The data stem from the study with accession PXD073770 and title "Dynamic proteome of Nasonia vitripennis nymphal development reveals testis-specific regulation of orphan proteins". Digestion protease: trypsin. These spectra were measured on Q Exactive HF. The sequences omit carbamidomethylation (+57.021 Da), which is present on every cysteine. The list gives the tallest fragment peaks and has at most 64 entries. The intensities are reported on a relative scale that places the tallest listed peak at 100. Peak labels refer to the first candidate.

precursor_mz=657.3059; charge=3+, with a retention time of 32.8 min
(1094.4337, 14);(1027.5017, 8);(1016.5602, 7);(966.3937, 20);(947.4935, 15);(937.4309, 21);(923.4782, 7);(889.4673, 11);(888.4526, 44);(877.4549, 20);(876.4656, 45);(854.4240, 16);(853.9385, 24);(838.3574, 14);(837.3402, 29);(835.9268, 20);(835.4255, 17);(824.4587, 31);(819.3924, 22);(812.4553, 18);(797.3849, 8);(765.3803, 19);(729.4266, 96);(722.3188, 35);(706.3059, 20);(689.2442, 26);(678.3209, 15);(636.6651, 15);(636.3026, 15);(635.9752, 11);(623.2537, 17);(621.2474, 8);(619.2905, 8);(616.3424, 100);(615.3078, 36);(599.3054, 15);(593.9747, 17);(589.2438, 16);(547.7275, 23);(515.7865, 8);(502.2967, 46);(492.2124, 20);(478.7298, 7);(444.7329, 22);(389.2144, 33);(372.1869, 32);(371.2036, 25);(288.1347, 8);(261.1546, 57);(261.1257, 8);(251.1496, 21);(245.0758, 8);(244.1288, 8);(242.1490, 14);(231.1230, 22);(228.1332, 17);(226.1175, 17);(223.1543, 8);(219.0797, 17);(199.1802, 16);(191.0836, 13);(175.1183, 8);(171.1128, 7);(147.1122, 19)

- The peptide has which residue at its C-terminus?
  Lysine, written K.

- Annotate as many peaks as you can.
  y1 147.1122
a2 191.0836
b2 219.0797
internal LN 228.1332
internal IQ 242.1490
y2-NH3 244.1288
internal DE 245.0758
internal M(ox)L 261.1257
y2 261.1546
y3-H2O 371.2036
y3-NH3 372.1869
y3 389.2144
internal SM(ox)KE 492.2124
y4 502.2967
b9^2 547.7275
y5-NH3 599.3054
y5 616.3424
b10^2 621.2474
b5 623.2537
parent-CH4SO^3 635.9752
b6 722.3188
y6 729.4266
b7 837.3402
y7 876.4656
b8 966.3937
b9 1094.4337

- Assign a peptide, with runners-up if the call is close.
  MSM(ox)KEVDEQM(ox)LNIQNK
ID confidence: good
Other candidates: M(ox)SMKEVDEQM(ox)LNIQNK [speculative]
The peaks do not settle the modification site.

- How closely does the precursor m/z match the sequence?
  The theoretical value, m/z 657.3058, yields a relative error of +0.2 ppm.

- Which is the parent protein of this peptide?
  Tubulin beta chain (A0A7M7QCZ5), residues 321 to 336 (shared; other genes: 1).

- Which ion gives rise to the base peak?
  mz=616.3424; ion=y5; description=the last 5 residues (NIQNK), charge 1+